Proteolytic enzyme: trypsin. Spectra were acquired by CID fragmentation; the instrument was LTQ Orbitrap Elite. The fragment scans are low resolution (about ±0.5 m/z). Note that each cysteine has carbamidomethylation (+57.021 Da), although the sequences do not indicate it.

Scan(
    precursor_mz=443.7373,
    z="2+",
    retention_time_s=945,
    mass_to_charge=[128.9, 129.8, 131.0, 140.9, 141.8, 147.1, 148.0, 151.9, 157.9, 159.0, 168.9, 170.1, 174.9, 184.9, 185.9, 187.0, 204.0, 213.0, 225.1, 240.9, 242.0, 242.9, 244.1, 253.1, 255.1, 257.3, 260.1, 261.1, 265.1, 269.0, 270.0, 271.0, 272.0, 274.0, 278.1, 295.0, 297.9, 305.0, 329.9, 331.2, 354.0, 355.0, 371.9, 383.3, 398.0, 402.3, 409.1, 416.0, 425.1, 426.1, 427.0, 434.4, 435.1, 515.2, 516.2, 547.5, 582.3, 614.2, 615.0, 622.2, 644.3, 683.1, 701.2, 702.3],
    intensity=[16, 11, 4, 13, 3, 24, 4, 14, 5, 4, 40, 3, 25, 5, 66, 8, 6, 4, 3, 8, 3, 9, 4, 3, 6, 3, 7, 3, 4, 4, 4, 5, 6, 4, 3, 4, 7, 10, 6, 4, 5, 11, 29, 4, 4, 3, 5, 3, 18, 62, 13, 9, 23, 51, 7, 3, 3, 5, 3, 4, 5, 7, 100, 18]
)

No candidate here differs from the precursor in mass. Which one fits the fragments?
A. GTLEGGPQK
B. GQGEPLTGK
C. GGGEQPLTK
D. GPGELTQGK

Answer: B
Matches (b and y ions) = 7 for A, 11 for B, 1 for C and 4 for D.

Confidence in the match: confident
Annotation: 147.1 y1+, 204.0 y2+, 305.0 y3+, 515.2 y5+, 644.3 y6+, 701.2 y7+, 185.9 b2+, 242.9 b3+, 371.9 b4+, 128.9 y1-H2O+, 168.9 b2-NH3+, 225.1 b3-H2O+, 354.0 b4-H2O+, 355.0 b4-NH3+, 157.9 a2+, 434.4 precursor-H2O++, 516.2 y5+ isotope, 702.3 y7+ isotope